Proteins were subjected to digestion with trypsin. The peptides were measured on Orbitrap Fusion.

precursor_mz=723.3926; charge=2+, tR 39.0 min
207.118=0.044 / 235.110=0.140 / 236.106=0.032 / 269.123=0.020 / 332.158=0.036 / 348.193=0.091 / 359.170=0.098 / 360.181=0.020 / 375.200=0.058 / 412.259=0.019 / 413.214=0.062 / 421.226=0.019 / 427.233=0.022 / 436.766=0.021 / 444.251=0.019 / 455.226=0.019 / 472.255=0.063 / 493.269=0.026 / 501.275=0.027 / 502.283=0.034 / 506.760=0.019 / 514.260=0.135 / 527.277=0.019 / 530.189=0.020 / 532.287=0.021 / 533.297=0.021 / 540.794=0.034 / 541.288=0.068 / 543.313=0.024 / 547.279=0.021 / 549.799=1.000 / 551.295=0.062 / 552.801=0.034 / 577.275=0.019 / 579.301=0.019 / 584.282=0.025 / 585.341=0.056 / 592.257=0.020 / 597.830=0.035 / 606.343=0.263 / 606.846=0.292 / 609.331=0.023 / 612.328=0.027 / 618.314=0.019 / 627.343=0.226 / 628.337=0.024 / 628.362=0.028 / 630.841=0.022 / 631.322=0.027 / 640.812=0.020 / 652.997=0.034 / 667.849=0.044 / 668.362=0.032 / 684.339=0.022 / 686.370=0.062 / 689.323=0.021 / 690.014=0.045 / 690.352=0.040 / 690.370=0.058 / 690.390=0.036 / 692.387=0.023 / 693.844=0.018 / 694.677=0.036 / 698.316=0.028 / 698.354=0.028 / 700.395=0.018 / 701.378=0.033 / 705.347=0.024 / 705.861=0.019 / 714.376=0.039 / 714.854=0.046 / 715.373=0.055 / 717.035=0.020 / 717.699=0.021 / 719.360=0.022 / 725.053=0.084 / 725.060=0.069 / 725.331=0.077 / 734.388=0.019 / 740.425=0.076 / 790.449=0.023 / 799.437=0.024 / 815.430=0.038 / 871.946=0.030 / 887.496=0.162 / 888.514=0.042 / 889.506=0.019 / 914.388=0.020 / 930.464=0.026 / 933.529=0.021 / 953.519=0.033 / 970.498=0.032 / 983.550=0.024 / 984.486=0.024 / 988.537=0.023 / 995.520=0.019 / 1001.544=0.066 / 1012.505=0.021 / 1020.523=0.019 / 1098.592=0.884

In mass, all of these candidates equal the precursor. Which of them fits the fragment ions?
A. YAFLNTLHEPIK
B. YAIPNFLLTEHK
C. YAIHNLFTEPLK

The answer is B, YAIPNFLLTEHK. Counting the matched b and y ions gives 2 for A, 13 for B and 5 for C.

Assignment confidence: confident, 99%
Marked peaks: b2 235.110 | b3 348.193 | int(PNF) 359.170 | int(NFL) 375.200 | y3 413.214 | b4-H2O 427.233 | y7^2 444.251 | int(IPNF) 472.255 | y8^2 501.275 | y4 514.260 | y9-H2O^2 540.794 | y9^2 549.799 | int(PNFLL) 585.341 | y10-NH3^2 597.830 | y10^2 606.343 | y10^2 13C 606.846 | y5-H2O 609.331 | y5 627.343 | b6-NH3 689.323 | prec-H2O^2 714.376 | y6 740.425 | y7 887.496 | y8 1001.544 | y9 1098.592